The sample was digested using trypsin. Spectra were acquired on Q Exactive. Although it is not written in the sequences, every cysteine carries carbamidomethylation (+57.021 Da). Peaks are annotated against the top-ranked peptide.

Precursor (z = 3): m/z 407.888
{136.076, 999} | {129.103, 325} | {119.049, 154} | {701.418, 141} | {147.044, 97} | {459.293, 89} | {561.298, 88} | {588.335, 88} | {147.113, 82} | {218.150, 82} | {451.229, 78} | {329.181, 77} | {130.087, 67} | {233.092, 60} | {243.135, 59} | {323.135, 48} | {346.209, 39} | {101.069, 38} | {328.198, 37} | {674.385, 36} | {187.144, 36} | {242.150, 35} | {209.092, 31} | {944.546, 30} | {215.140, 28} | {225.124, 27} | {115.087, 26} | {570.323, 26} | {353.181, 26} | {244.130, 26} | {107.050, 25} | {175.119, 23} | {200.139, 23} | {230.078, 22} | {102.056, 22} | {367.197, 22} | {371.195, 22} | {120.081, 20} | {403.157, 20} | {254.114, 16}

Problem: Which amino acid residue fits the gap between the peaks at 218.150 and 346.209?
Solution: Spacing 128.059 -> glutamine (Q), residue mass 128.059.

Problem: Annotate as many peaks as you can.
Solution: y1 +K (147.113), y2 +A (218.150), y3 +Q (346.209), y4 +L (459.293), y5 +E (588.335), y6 +L (701.418), y8 +DK (944.546), y1-H2O (129.103), y1-NH3 (130.087), y2-H2O (200.139), y3-H2O (328.198), y3-NH3 (329.181), y5-H2O (570.323), int(LE-CO) (215.140), int(LE-H2O) (225.124), int(ND) (230.078), int(LQ) (242.150), int(LE) (243.135), int(DK) (244.130), int(ELQ-H2O) (353.181), int(ELQ) (371.195), imm(E) (102.056), imm(Y) (136.076)

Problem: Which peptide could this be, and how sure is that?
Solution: YNDKLELQAK 0.99

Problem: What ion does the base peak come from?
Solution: You are looking at imm(Y) at m/z 136.076, which corresponds to the immonium ion of tyrosine.

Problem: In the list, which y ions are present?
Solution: y1, y2, y3, y4, y5, y6 and y8.